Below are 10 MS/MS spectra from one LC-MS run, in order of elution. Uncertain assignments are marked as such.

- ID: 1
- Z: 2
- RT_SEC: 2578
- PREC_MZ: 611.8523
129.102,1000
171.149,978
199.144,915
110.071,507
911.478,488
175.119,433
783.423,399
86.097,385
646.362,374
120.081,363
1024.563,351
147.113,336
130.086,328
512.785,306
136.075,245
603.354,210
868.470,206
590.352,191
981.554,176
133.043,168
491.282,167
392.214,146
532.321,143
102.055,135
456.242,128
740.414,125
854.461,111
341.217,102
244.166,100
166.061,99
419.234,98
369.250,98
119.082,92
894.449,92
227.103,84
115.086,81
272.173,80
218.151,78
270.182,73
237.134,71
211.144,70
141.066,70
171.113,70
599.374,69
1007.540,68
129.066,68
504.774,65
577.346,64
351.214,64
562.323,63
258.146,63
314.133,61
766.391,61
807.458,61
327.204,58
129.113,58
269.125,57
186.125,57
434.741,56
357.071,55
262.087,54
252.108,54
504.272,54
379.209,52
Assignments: 175.119 [y1 +R] | 419.234 [y3 +SR(+0.98)] | 532.321 [y4 +L] | 646.362 [y5 +N] | 783.423 [y6 +H] | 392.214 [y6++] | 854.461 [y7 +A] | 911.478 [y8 +G] | 456.242 [y8++] | 1024.563 [y9 +L] | 512.785 [y9++] | 562.323 [y10++ +V] | 199.144 [b2 +VV] | 369.250 [b4 +LG] | 577.346 [b6 +AH] | 766.391 [y6-NH3] | 894.449 [y8-NH3] | 1007.540 [y9-NH3] | 504.272 [y9-NH3++] | 171.149 [a2] | 129.066 [GA internal] | 171.113 [LG internal] | 252.108 [HN internal] | 270.182 [VLG internal] | 341.217 [VLGA internal] | 379.209 [LGAH internal] | 86.097 [immonium L/I] | 110.071 [immonium H] | 129.113 [immonium R] | 504.774 [y9-NH3++ isotope]
Candidate: VVLGAHNLSR(+0.98)R 0.90
Monoisotopic mass: 1221.6942 Da

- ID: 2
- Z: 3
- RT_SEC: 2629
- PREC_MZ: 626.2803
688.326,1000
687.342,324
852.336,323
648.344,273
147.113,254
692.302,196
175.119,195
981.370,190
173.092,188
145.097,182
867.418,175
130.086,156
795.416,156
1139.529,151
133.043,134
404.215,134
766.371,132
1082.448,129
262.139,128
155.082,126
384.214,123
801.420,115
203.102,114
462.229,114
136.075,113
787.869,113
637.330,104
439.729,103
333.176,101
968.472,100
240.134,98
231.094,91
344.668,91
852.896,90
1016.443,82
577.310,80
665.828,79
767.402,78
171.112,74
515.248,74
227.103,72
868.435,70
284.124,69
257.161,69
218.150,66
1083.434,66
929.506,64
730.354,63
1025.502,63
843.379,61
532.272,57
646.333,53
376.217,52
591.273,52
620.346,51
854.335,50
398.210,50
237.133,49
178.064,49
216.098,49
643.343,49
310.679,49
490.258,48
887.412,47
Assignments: 147.113 [y1 +K] | 262.139 [y2 +D] | 333.176 [y3 +A] | 404.215 [y4 +A] | 532.272 [y5 +Q] | 692.302 [y6 +C(+57.02)] | 852.336 [y7 +C(+57.02)] | 981.370 [y8 +E] | 577.310 [b4] | 648.344 [b5 +A] | 795.416 [b6 +F] | 398.210 [b6++] | 1025.502 [b8 +TE] | 130.086 [y1-NH3] | 515.248 [y5-NH3] | 439.729 [b7-H2O++] | 620.346 [a5] | 133.043 [immonium C(cam)] | 136.075 [immonium Y]
Candidate: RYK(+58.01)AAFTEC(+57.02)C(+57.02)QAADK 0.70

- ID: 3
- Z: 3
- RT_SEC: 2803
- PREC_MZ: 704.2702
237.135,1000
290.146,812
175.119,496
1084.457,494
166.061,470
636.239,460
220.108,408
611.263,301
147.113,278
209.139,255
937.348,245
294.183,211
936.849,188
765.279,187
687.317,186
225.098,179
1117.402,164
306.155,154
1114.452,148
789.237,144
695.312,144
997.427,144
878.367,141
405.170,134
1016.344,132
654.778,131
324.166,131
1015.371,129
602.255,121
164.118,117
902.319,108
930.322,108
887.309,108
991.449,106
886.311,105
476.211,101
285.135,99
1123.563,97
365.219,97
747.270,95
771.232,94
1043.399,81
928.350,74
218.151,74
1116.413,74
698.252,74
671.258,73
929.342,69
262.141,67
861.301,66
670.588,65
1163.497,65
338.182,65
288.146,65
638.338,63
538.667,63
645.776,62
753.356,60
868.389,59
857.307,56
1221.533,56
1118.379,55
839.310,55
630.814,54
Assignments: 175.119 [y1 +R] | 290.146 [y2 +D] | 405.170 [y3 +D] | 476.211 [y4 +A] | 636.239 [y5 +C(+57.02)] | 765.279 [y6 +E] | 878.367 [y7 +L] | 991.449 [y8 +L] | 887.309 [y14++] | 237.135 [b2 +VH] | 338.182 [b3 +T] | 747.270 [y6-H2O] | 902.319 [b15-H2O++] | 209.139 [a2]
Candidate: VHTEC(+57.02)C(+57.02)HGDLLEC(+57.02)ADDR plus an aluminium ion in place of three protons (+23.958 Da), site not determined 0.90

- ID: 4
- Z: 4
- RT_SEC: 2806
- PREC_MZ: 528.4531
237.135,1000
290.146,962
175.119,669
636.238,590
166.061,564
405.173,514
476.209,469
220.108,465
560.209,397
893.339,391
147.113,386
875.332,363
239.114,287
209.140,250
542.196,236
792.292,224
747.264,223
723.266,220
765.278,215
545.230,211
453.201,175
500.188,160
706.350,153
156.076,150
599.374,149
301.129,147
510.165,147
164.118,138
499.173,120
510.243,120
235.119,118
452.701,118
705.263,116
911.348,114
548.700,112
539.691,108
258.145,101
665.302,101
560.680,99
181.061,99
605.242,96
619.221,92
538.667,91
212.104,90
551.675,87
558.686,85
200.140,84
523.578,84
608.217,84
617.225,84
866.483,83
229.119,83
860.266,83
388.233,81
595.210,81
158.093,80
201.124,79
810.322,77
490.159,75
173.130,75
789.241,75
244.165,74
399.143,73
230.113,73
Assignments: 175.119 [y1 +R] | 290.146 [y2 +D] | 405.173 [y3 +D] | 476.209 [y4 +A] | 636.238 [y5 +C(+57.02)] | 765.278 [y6 +E] | 237.135 [b2 +VH] | 560.680 [b9++] | 617.225 [b10++ +L] | 158.093 [y1-NH3] | 619.221 [y5-NH3] | 747.264 [y6-H2O] | 545.230 [y9-NH3++] | 551.675 [b9-H2O++] | 608.217 [b10-H2O++] | 209.140 [a2] | 201.124 [DL-CO internal] | 229.119 [DL internal] | 239.114 [HT internal]
Candidate: VHTEC(+57.02)C(+57.02)HGDLLEC(+57.02)ADDR, carrying an aluminium ion in place of three protons (+23.958 Da) at an undetermined site 0.90

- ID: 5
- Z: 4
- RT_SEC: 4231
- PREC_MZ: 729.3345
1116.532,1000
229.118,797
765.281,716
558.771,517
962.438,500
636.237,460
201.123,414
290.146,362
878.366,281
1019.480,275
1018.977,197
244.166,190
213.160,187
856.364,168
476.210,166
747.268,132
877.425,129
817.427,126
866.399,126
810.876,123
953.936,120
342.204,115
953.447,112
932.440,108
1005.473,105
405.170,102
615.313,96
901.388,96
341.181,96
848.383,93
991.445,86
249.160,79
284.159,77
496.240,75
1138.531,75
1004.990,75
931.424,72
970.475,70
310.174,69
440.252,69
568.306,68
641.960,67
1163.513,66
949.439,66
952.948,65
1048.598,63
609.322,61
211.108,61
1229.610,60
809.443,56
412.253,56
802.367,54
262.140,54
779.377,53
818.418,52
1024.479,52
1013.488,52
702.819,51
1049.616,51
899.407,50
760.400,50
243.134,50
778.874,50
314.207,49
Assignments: 290.146 [y2 +DR] | 405.170 [y3 +D] | 476.210 [y4 +A] | 636.237 [y5 +C(+57.02)] | 765.281 [y6 +E] | 878.366 [y7 +L] | 991.445 [y8 +L] | 901.388 [y22+++] | 213.160 [b2 +LV] | 314.207 [b3 +T] | 779.377 [b13++] | 962.438 [b16++ +H(+57.02)GD] | 641.960 [b16+++] | 1018.977 [b17++ +L] | 747.268 [y6-H2O] | 342.204 [DLL internal] | 1019.480 [b17++ isotope]
Candidate: LVTDLTKVHTEC(+57.02)C(+57.02)H(+57.02)GDLLEC(+57.02)ADDR 0.15; LVTDLTK(+57.02)VHTEC(+57.02)C(+57.02)HGDLLEC(+57.02)ADDR 0.05; LVTDLTKVH(+57.02)TEC(+57.02)C(+57.02)HGDLLEC(+57.02)ADDR 0.05
The site of the modification is ambiguous.

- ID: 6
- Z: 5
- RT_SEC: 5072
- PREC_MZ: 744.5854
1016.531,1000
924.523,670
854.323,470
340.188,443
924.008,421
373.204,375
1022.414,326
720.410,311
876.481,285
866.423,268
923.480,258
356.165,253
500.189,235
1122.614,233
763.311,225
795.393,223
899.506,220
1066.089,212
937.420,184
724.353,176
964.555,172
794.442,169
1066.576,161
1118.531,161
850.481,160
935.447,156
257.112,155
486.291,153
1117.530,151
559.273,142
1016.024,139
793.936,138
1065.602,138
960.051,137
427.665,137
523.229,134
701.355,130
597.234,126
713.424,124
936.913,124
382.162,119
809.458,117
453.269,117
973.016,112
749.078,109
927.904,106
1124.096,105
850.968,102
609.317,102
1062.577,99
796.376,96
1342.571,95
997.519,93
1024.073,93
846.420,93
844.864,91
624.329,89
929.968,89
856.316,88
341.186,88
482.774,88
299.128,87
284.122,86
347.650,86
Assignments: 720.410 [y6] | 341.186 [y8+++ +K(+58.01)D] | 794.442 [y13++] | 850.968 [y14++ +L] | 924.523 [y15++ +F] | 1066.089 [y18++ +PSV] | 749.078 [y20+++ +GG] | 500.189 [b4] | 597.234 [b5 +P] | 299.128 [b5++] | 347.650 [b6++ +P] | 854.323 [b7 +C(+57.02)] | 427.665 [b7++] | 1022.414 [b9 +PA] | 340.188 [PEL internal] | 453.269 [PELL internal] | 523.229 [PPC(+57.02)PA internal]
Candidate: THTC(+57.02)PPC(+57.02)PAPELLGGPSVFLFPPKPK(+58.01)DTLMISR 0.20; THTC(+57.02)PPC(+57.02)PAPELLGGPSVFLFPPK(+58.01)PKDTLMISR 0.20
The site of the modification is ambiguous.

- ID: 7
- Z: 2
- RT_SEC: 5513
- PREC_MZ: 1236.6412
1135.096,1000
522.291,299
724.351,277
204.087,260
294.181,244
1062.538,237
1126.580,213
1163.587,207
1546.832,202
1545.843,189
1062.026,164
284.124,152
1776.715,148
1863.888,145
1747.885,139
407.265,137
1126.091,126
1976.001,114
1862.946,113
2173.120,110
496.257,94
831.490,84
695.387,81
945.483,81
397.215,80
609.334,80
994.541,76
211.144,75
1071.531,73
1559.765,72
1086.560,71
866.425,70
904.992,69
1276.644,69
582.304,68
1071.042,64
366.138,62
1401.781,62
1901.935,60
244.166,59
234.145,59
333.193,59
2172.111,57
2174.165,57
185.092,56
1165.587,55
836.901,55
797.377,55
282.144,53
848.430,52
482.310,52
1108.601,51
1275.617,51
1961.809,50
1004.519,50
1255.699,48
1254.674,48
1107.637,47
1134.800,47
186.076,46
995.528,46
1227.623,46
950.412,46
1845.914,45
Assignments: 1255.699 [y10] | 1546.832 [y13 +GSF] | 1863.888 [y16 +DSD] | 2173.120 [y19 +PVL] | 397.215 [b4] | 1163.587 [b21++] | 866.425 [y15-NH3++] | 1845.914 [y16-H2O] | 1126.580 [y20-H2O++] | 185.092 [b2-H2O] | 282.144 [b3-H2O] | 1227.623 [p-H2O++]
Candidate: TTPPVLDSDGSFFLYSR(+14.02)LTVDK 0.20; TTPPVLDSDGSFFLYSRLTVD(+14.02)K 0.20
The site of the modification is ambiguous.

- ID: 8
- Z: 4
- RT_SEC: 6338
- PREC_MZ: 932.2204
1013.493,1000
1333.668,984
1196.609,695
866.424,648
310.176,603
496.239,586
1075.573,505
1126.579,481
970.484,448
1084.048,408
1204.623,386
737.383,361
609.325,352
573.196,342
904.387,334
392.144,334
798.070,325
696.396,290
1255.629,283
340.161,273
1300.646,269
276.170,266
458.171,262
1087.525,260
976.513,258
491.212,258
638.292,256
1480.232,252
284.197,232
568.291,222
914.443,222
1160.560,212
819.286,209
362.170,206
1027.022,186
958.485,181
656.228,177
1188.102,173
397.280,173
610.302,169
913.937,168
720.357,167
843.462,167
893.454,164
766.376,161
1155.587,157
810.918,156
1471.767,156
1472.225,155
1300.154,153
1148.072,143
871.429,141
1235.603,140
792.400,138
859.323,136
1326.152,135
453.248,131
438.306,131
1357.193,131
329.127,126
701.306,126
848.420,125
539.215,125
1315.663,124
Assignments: 310.176 [y2 +YK] | 496.239 [y4 +GE] | 609.325 [y5 +L] | 737.383 [y6 +Q] | 866.424 [y7 +E] | 1013.493 [y8 +F] | 1126.579 [y9 +L] | 1255.629 [y10 +E] | 914.443 [y14++] | 1326.152 [y21++] | 1160.560 [y28+++] | 362.170 [b3 +VFD] | 491.212 [b4 +E] | 766.376 [b6 +FK] | 976.513 [b8 +PL] | 1075.573 [b9 +V] | 1204.623 [b10 +E] | 1333.668 [b11 +E] | 893.454 [b15++] | 1300.646 [b21++] | 1357.193 [b22++ +L] | 720.357 [y6-NH3] | 848.420 [y7-H2O] | 1188.102 [y19-H2O++] | 1472.225 [y24-NH3++] | 1315.663 [b11-H2O] | 276.170 [FK internal] | 284.197 [IK(+42.01) internal] | 340.161 [PQN internal] | 392.144 [FDE internal] | 397.280 [LIK(+42.01) internal] | 438.306 [KPLV internal] | 453.248 [PQNL internal] | 539.215 [FDEF internal]
Candidate: VFDEFKPLVEEPQNLIK(+42.01)QNC(+57.02)ELFEQLGEYK 0.85
Monoisotopic mass: 3724.8335 Da

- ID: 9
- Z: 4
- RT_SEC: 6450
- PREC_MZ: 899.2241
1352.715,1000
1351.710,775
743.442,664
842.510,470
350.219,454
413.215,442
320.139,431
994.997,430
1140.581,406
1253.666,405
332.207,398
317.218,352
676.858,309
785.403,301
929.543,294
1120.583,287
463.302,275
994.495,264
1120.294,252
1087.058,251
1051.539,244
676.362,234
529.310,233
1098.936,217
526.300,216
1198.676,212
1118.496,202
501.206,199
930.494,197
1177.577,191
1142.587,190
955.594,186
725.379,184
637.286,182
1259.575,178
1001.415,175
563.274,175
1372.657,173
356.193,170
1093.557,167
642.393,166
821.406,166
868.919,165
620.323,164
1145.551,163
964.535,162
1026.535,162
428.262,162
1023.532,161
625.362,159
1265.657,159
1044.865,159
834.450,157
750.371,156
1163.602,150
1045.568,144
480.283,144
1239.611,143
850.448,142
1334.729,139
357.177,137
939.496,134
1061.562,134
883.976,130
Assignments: 317.218 [y3 +IGK] | 480.283 [y4 +Y] | 1334.729 [y11] | 929.543 [y16++] | 350.219 [b3 +HVI] | 463.302 [b4 +I] | 939.496 [b8] | 332.207 [b3-H2O]
Candidate: HVIILM(+15.99)TDGLHNM(+15.99)GGDPITVIDEIRDLLYIGK 0.35

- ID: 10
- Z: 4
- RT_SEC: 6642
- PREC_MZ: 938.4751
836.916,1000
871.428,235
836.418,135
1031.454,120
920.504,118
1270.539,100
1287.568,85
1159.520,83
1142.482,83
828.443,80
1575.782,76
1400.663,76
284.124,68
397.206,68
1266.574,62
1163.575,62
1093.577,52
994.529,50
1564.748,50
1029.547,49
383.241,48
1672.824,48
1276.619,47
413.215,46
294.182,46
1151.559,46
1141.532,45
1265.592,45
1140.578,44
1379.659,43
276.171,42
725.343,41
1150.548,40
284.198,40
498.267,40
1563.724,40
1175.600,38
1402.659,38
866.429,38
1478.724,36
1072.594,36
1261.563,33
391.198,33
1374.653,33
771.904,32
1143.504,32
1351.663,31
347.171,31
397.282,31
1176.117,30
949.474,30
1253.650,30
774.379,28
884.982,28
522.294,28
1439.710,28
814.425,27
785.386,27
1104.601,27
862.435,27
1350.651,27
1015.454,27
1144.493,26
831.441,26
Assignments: 383.241 [y3 +HVK] | 774.379 [y6 +FDE] | 871.428 [y7 +P] | 1031.454 [y8 +C(+57.02)] | 1159.520 [y9 +Q] | 1287.568 [y10 +Q] | 1400.663 [y11 +L] | 1563.724 [y12 +Y] | 276.171 [b2 +FK] | 391.198 [b3 +D] | 1176.117 [b20++] | 397.282 [VLIA internal]
Candidate: FKDLGEEHFKGLVLIAFS(+27.99)QYLQQC(+57.02)PFDEHVK 0.25; FKDLGEEHFK(+27.99)GLVLIAFSQYLQQC(+57.02)PFDEHVK 0.05
The site of the modification is ambiguous.

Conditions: Sample source (organism): Homo sapiens. Conditions of this sample: material: wound fluid; clinical group: fingertip amputation wound; treatment: silicone finger cap. Proteins were subjected to digestion with trypsin. The instrument in this experiment was Q Exactive HF.